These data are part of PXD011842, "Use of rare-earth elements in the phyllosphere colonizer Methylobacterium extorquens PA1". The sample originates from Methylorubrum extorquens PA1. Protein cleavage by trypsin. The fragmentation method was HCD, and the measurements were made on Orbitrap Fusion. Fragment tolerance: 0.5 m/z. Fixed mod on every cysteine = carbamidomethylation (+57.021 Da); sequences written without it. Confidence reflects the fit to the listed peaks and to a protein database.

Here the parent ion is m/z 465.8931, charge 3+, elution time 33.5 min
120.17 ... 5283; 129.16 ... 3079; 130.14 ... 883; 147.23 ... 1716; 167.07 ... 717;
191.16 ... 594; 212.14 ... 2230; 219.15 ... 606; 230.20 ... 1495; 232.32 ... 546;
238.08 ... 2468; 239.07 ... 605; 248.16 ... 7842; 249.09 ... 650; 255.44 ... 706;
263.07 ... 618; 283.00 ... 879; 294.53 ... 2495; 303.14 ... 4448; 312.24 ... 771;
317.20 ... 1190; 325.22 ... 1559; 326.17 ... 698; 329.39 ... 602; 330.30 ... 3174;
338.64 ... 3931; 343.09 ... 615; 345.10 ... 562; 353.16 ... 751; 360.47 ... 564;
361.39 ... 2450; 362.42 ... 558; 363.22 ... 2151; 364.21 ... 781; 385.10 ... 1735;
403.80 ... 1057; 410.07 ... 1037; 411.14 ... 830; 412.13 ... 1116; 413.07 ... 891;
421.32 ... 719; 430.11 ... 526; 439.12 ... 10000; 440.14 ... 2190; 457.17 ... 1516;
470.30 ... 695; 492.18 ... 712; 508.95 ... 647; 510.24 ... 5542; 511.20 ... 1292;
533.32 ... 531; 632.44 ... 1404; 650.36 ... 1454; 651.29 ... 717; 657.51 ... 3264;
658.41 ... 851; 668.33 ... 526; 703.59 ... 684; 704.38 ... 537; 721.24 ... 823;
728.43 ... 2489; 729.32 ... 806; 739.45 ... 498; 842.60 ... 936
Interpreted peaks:
147.23	y1
248.16	y2
363.22	y3
510.24	y4
657.51	y5
329.39	y5^2
728.43	y6
470.30	y8^2
343.09	b3
457.17	b4
668.33	b6
739.45	b7
129.16	y1-H2O
230.20	y2-H2O
492.18	y4-H2O
325.22	b3-H2O
650.36	b6-H2O
361.39	b7-H2O^2
120.17	Imm-F
511.20	y4 M+1
658.41	y5 M+1
729.32	y6 M+1
Interpretation: EGRNPNAFFDTK, probability 0.99
Elemental formula: C61H90N18O20 | Intensity explained: 45% | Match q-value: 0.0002 | Observed mass: 1394.657 Da | Order not fixed by the main ion series: E1-R3, P5-N6